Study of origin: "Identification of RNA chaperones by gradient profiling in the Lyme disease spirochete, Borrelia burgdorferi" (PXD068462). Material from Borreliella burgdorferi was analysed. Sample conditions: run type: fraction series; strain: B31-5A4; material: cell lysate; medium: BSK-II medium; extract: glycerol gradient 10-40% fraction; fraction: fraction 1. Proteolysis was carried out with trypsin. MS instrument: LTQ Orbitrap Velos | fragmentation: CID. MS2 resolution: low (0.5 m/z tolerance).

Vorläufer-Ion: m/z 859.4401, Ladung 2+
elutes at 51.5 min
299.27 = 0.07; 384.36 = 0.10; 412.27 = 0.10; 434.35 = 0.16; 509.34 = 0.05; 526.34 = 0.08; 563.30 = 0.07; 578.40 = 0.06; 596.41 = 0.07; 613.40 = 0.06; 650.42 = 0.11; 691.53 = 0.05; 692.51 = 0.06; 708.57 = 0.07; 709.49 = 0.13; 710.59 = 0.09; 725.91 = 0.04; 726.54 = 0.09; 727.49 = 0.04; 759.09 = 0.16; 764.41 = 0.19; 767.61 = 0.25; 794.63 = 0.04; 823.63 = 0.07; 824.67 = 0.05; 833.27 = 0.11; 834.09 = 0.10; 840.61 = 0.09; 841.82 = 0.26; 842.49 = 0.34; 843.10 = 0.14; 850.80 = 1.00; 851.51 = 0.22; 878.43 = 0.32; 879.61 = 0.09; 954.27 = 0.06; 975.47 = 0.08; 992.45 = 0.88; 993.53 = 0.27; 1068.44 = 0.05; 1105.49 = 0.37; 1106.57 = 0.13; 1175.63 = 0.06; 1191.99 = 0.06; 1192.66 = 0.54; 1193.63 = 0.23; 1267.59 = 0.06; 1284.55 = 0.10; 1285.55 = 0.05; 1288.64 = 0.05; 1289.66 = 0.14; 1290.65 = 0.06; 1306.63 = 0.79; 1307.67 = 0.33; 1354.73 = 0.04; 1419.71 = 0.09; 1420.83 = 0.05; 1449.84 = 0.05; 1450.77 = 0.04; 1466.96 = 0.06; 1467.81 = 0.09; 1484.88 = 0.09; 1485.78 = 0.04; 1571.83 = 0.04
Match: LANINSLNNNSESLSK
P(correct): 99%
PTMs: none | Precursor error: +0.8 ppm | Intensity explained: 80% | Cleavages seen: 13 of 15 | Protein: Outer membrane protein (BB_0796, O51736) | Species: Borreliella burgdorferi | Order not fixed by the main ion series: L1-A2, S13-L14
What each peak is: {"299.27": "b3", "384.36": "a4", "412.27": "b4", "434.35": "y4", "509.34": "b5-NH3", "526.34": "b5", "563.30": "y5", "596.41": "b6-NH3", "613.40": "b6", "650.42": "y6", "708.57": "b7-H2O", "709.49": "b7-NH3", "726.54": "b7", "727.49": "b7 iso1", "764.41": "y7", "767.61": "y14++", "823.63": "b8-NH3", "840.61": "b8", "850.80": "prec-H2O++", "878.43": "y8", "879.61": "y8 iso1", "975.47": "y9-NH3", "992.45": "y9", "993.53": "y9 iso1", "1068.44": "b10", "1105.49": "y10", "1106.57": "y10 iso1", "1175.63": "y11-NH3", "1192.66": "y11", "1193.63": "y11 iso1", "1267.59": "b12-NH3", "1284.55": "b12", "1285.55": "b12 iso1", "1288.64": "y12-H2O", "1289.66": "y12-NH3", "1290.65": "y12-NH3 iso1", "1306.63": "y12", "1307.67": "y12 iso1", "1354.73": "b13-NH3", "1419.71": "y13", "1420.83": "y13 iso1", "1467.81": "b14-NH3", "1484.88": "b14", "1485.78": "b14 iso1", "1571.83": "b15"}